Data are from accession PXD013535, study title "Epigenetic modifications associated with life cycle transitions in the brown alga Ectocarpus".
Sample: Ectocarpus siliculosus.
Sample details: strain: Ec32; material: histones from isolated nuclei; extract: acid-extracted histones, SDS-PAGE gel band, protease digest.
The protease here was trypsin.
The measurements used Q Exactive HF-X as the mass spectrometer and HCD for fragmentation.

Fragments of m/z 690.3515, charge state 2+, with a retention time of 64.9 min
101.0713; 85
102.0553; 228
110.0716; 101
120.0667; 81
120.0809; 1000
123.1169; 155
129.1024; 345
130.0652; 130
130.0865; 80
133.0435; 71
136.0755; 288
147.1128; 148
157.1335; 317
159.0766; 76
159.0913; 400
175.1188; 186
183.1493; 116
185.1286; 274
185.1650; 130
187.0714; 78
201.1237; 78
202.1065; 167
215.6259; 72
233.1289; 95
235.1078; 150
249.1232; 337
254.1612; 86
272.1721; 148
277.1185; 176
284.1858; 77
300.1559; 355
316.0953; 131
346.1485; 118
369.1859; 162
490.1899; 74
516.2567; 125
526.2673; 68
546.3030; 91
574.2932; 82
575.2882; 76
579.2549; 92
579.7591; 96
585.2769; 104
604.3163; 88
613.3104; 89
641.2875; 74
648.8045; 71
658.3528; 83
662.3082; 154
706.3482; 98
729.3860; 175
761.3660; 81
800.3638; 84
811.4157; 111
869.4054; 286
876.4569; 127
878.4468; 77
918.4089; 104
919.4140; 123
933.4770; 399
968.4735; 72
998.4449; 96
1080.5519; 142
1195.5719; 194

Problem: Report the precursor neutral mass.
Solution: A neutral mass of 1378.688 Da follows from (m/z − 1.00728) × 2.

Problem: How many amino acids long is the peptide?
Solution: Length: 13 residues.

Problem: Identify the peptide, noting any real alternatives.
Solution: LADFGFARPVGET, probability 99%

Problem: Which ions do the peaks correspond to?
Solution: 120.0667 y1+; 658.3528 y6+; 729.3860 y7+; 876.4569 y8+; 933.4770 y9+; 1080.5519 y10+; 1195.5719 y11+; 185.1286 b2+; 300.1559 b3+; 878.4468 b8+; 102.0553 y1-H2O+; 157.1335 a2+; 120.0809 imm. F

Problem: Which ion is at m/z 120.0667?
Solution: m/z 120.0667 is assigned as y1+, that is, the last residue (T), charge 1+.